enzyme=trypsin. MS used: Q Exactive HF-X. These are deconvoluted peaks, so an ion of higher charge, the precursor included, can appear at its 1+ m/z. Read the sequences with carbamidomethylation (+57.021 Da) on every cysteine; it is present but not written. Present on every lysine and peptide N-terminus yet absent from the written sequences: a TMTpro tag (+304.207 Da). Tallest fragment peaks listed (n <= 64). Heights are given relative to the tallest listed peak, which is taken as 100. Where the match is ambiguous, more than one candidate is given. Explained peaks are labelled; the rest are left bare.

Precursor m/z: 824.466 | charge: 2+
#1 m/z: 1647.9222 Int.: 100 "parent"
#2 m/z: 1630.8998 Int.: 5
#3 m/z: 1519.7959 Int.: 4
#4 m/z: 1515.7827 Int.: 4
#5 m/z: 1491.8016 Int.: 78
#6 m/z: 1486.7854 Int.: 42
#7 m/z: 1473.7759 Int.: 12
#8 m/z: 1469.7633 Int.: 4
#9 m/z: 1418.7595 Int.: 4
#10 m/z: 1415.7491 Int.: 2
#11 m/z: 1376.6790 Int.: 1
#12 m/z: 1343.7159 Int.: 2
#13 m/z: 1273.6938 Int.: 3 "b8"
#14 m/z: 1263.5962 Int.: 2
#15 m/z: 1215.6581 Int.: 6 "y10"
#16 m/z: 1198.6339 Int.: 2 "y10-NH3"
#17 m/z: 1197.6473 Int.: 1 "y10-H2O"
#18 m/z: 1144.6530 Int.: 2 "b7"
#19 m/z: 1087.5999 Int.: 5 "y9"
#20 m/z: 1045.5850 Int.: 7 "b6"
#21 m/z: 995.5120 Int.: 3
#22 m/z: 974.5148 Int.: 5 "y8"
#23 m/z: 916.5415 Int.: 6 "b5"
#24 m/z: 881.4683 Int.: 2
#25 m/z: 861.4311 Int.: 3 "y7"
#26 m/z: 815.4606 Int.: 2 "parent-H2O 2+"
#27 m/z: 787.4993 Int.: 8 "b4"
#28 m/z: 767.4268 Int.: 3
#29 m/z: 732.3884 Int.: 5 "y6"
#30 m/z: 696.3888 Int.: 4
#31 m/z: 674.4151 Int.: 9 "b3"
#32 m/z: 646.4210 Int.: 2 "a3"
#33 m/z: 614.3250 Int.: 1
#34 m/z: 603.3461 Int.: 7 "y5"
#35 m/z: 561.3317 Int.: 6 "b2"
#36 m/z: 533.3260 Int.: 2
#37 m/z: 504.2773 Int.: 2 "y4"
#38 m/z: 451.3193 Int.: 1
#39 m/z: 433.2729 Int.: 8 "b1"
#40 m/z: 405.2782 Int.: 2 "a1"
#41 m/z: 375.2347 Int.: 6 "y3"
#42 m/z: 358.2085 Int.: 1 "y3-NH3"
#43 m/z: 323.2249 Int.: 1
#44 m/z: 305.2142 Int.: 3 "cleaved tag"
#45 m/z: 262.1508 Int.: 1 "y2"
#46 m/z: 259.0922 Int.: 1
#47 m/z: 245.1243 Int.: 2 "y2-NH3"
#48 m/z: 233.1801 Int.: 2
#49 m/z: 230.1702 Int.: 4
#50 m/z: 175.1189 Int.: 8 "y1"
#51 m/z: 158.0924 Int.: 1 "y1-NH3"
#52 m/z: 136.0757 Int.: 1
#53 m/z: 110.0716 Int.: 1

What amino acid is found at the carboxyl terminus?
Residue: arginine (R).

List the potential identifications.
* QQLIEEVELSR - 0.99

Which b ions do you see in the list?
b1, b2, b3, b4, b5, b6, b7 and b8.